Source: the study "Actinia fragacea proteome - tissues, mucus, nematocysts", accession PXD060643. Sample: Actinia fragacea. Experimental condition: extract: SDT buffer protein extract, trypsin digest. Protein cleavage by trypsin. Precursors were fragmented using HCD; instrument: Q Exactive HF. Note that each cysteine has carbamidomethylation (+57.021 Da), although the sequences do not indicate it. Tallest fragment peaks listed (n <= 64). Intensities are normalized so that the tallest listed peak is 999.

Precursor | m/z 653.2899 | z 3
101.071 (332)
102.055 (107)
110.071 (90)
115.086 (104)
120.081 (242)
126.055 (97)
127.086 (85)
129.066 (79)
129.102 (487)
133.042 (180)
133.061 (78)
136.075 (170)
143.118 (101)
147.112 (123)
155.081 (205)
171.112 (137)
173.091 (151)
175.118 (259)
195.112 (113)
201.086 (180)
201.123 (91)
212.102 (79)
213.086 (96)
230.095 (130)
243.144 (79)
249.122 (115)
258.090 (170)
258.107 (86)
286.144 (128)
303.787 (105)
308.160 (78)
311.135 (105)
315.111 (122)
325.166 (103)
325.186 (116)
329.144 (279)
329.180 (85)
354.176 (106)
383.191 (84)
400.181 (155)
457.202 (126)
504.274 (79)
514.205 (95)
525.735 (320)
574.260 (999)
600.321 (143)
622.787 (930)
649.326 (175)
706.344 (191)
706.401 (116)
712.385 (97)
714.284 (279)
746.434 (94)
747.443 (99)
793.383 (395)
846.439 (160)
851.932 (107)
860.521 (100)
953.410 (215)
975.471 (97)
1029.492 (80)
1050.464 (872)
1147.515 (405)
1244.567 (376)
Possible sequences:
* AEQAGPCPPPCSGPFTER (confidence 0.99)
Modified residues: only the fixed ones
Molecular formula: C82H124N24O28S2
Monoisotopic mass: 1956.8458 Da
Explained intensity: 70%
Backbone bonds with an ion: 12 of 17
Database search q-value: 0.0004
Protein: WAS/WASL-interacting protein family member 3-like isoform X1 (LOC116293477, A0A6P8HNZ8)
Residues: 125-142
Measured neutral mass: 1956.848 Da
Residues whose order the peaks leave open: A1-E2, P6-C7, P14-E17
Identified fragments:
| m/z | ion |
|---|---|
| 574.260 | y10++ |
| 622.787 | y11++ |
| 1050.464 | y9 |
| 1147.515 | y10 |
| 793.383 | y7 |
| 1244.567 | y11 |
| 101.071 | imm(Q) |
| 525.735 | y9++ |
| 714.284 | b7 |
| 329.144 | b3 |
| 175.118 | y1 |
| 120.081 | imm(F) |
| 953.410 | y8 |
| 155.081 | GP internal |
| 706.344 | y6 |
| 201.086 | b2 |
| 133.042 | imm(C(cam)) |
| 649.326 | y5 |
| 258.090 | PC internal |
| 400.181 | b4 |
| 173.091 | a2 |
| 230.095 | PC-CO internal |
| 457.202 | b5 |
| 315.111 | GPC internal |
| 249.122 | FT internal |
| 195.112 | PP internal |
| 102.055 | imm(E) |
| 354.176 | QAGP internal |
| 311.135 | b3-H2O |
| 325.166 | y5++ |
| 258.107 | EQ internal |
| 127.086 | GP-CO internal |
| 129.066 | AG internal |